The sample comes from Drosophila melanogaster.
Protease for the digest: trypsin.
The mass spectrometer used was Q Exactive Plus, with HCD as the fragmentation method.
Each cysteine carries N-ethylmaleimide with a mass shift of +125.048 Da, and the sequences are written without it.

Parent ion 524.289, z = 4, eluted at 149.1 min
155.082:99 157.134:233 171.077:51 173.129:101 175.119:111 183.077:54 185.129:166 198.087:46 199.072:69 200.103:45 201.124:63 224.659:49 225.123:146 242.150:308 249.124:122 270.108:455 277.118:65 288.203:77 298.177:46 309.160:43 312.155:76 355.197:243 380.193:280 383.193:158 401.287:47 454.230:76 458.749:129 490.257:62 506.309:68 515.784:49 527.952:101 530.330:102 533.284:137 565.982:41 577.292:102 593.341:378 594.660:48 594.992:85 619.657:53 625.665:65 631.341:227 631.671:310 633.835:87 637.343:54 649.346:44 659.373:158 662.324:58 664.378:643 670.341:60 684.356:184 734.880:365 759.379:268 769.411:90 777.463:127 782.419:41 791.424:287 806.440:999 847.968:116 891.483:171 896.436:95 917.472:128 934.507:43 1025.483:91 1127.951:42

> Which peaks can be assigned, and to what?
a(2) 157.134, y(1) 175.119, b(2) 185.129, y(6)²⁺ 380.193, b(4)-NH3 383.193, y(12)³⁺ 490.257, y(13)³⁺ 527.952, y(4) 533.284, y(9)²⁺ 577.292, y(15)³⁺ 594.660, y(15)³⁺+i 594.992, y(10)²⁺ 633.835, y(16)³⁺ 637.343, y(5) 662.324, y(11)²⁺ 684.356, y(12)²⁺ 734.880, y(6) 759.379, y(13)-H2O²⁺ 782.419, y(13)²⁺ 791.424, y(14)²⁺ 847.968, y(15)²⁺ 891.483, y(7) 896.436, y(8) 1025.483

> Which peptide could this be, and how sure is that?
LAQSILTTLKEHPEAWTR, confident

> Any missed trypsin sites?
The count is 1, after K10.

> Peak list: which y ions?
y1, y4, y5, y6, y7, y8, y9, y10, y11, y12, y13, y14, y15 and y16.